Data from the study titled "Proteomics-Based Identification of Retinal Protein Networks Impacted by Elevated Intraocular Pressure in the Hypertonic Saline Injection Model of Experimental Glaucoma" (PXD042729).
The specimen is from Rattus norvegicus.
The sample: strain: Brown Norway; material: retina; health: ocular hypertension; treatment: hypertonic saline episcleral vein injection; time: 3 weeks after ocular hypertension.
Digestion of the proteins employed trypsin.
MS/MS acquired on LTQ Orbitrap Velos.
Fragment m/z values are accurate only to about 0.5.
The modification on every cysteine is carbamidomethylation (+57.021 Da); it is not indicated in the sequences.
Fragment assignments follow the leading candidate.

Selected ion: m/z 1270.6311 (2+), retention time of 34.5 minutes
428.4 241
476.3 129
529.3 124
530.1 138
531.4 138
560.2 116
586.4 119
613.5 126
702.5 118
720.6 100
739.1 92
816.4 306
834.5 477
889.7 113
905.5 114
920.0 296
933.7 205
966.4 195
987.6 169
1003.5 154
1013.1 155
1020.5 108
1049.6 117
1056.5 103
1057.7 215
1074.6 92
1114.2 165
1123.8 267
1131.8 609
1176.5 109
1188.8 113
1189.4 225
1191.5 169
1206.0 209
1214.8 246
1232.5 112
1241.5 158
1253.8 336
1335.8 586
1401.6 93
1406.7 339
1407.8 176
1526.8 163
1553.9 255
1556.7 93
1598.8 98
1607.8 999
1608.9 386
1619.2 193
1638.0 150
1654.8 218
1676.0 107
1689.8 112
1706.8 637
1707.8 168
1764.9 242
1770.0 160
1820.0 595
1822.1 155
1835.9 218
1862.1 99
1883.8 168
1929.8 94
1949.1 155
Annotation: 428.4 y4+; 987.6 y9+; 1335.8 y12+; 1406.7 y13+; 1607.8 y15+; 1706.8 y16+; 1820.0 y17+; 1074.6 y20++; 1131.8 y21++; 1189.4 y22++; 834.5 b7+; 933.7 b8+; 1020.5 b9+; 1206.0 b11+; 1553.9 b14+; 1654.8 b15+; 1689.8 y16-NH3+; 816.4 b7-H2O+; 1003.5 b9-NH3+; 905.5 a8+; 1407.8 y13+ 13C; 1608.9 y15+ 13C; 1707.8 y16+ 13C
Sequence: YDNSLKIVSNASCTTNCLAPLAK [99%]
PTMs: only the fixed ones; Elemental formula: C107H178N30O37S2; Calculated monoisotopic mass: 2539.2411 Da; Precursor mass error: +2.6 ppm; Explained intensity: 54%; Bonds covered: 12 of 22; Measured neutral mass: 2539.248 Da